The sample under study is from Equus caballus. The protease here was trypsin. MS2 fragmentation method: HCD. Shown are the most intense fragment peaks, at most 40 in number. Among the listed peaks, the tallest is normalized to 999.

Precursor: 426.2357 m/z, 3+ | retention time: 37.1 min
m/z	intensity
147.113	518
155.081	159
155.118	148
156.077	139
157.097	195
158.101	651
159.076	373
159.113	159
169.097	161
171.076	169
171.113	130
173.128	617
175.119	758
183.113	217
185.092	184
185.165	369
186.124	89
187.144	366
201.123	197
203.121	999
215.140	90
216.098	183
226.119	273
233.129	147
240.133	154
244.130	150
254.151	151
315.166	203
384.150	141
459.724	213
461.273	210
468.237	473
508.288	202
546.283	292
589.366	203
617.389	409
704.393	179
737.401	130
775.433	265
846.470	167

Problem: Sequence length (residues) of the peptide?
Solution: Residue count: 12.

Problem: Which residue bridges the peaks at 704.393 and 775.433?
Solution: A gap of 71.040 fits alanine (A), residue mass 71.037.

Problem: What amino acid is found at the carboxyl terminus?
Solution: Lysine, K.

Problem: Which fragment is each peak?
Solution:
mz,ion
147.113,y1
203.121,a2
315.166,internal ADK
461.273,y4
589.366,y5
704.393,y6
775.433,y7
846.470,y8

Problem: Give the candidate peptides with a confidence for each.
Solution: MVLSAADKTNVK
Chance of being right: 99%

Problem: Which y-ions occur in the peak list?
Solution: y1, y4, y5, y6, y7 and y8.

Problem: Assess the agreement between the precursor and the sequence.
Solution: From the calculated m/z, 426.2358, an error of -0.3 ppm follows.